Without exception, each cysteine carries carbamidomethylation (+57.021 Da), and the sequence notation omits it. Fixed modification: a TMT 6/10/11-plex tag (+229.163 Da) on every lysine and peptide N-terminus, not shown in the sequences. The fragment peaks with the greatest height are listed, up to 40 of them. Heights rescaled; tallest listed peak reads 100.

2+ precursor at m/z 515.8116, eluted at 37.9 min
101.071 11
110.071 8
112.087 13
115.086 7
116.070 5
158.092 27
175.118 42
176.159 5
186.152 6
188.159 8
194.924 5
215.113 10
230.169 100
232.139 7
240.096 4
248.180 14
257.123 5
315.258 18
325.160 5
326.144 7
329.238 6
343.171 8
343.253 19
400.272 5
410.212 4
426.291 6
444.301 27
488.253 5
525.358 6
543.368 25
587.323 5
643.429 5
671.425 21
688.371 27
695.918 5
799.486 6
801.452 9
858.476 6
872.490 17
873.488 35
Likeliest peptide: ITVQQGR
Estimated probability: 0.99
Next best: none found
Modified residues: only the fixed ones | Chemical formula: C41[13C]4H80N13[15N]O13 | Precursor error: -4.6 ppm | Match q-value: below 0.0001 | Source protein: Pre-mRNA 3'-end-processing factor FIP1 (Fip1l1, Q9D824) | Taxon: Mus musculus | Order not fixed by the main ion series: none
Fragment ions:
101.071 11 immonium Q
110.071 8 ?
112.087 13 immonium R-NH3
115.086 7 ?
116.070 5 ?
158.092 27 y1-NH3
175.118 42 y1
176.159 5 ?
186.152 6 ?
188.159 8 ?
194.924 5 ?
215.113 10 y2-NH3
230.169 100 intact tag
232.139 7 y2
240.096 4 ?
248.180 14 ?
257.123 5 QQ internal
315.258 18 a1
325.160 5 ?
326.144 7 ?
329.238 6 ?
343.171 8 y3-NH3
343.253 19 b1
400.272 5 ?
410.212 4 ?
426.291 6 b2-H2O
444.301 27 b2
488.253 5 y4
525.358 6 b3-H2O
543.368 25 b3
587.323 5 y5
643.429 5 a4
671.425 21 b4
688.371 27 y6
695.918 5 ?
799.486 6 b5
801.452 9 ?
858.476 6 ?
872.490 17 ?
873.488 35 ?

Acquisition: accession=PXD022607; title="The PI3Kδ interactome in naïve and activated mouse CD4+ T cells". The origin of the sample is Mus musculus. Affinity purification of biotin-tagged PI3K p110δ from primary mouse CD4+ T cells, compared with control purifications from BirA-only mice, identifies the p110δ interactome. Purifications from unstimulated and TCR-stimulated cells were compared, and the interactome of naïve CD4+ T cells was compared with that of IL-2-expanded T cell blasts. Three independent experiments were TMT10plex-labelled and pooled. Conditions of this sample: material: CD4+ T cell blasts; extract: streptavidin affinity purification; mixed: p110δ-AviTag vs control pull-down, unstimulated vs TCR-stimulated. The proteins had been digested by trypsin. Fragmentation: HCD; instrument: Q Exactive Plus.